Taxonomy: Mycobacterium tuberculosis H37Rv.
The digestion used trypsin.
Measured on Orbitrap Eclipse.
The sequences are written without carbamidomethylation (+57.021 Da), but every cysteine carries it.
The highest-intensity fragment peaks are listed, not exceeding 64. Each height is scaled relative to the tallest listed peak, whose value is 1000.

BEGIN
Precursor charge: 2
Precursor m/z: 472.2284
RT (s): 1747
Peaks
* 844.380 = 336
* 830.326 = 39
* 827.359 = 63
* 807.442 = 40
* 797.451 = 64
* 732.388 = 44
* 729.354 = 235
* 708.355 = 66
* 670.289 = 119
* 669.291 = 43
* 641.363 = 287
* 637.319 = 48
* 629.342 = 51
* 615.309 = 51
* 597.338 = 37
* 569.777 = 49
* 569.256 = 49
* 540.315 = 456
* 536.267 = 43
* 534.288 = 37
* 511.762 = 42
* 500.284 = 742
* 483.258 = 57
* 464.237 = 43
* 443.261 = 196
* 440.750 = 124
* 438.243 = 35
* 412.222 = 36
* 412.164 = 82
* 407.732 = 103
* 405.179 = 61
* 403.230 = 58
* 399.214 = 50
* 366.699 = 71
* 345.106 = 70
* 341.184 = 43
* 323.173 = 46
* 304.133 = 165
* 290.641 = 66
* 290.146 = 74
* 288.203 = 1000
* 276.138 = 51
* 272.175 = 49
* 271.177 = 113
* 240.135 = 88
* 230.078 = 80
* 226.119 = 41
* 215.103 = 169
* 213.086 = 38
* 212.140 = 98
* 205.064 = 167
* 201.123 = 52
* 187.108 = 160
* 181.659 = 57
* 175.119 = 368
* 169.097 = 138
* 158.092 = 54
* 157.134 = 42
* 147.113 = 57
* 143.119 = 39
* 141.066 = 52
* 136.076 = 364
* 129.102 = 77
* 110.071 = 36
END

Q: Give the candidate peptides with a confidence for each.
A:
1) VDNDPDIR: 99%

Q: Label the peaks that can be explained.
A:
288.203: y2
500.284: y4
175.119: y1
844.380: y7
729.354: y6
215.103: b2
187.108: a2
271.177: y2-NH3
230.078: int. DN
345.106: int. DND
827.359: y7-NH3
403.230: y3
483.258: y4-NH3
158.092: y1-NH3
615.309: y5
213.086: int. DP

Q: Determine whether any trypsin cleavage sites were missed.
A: No, none.

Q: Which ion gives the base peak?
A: Ion: y2. m/z: 288.203. Corresponds to the last 2 residues (IR), charge 1+.